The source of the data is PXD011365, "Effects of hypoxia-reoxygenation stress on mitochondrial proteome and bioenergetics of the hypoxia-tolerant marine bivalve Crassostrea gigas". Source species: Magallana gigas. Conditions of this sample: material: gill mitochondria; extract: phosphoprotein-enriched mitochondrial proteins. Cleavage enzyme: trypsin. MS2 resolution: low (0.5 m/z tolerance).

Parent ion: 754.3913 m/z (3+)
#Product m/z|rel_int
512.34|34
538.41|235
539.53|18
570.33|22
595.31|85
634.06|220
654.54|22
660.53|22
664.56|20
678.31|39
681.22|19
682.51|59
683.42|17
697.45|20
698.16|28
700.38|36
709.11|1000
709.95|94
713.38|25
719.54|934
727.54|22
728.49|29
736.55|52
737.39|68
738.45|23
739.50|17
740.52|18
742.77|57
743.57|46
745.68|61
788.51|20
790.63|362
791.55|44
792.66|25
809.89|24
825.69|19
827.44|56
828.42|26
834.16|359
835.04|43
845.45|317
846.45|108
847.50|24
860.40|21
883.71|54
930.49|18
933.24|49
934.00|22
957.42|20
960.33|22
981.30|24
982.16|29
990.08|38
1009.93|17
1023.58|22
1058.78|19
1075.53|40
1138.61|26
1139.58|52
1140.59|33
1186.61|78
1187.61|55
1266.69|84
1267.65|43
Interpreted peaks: 538.41 = y(9)^2+; 595.31 = b(6); 678.31 = y(5); 682.51 = b(7); 683.42 = b(7) 13C; 709.11 = y(12)^2+; 790.63 = y(13)^2+; 827.44 = b(8)-H2O; 828.42 = b(8)-H2O 13C; 834.16 = y(14)^2+; 845.45 = b(8); 846.45 = b(8) 13C; 1075.53 = y(9); 1186.61 = b(11); 1187.61 = b(11) 13C
Candidate sequences: {"LDAPVVSYPPFPGNEINYLR": 0.90}
PTMs: none | Error: -0.3 ppm | Share of listed intensity explained: 51% | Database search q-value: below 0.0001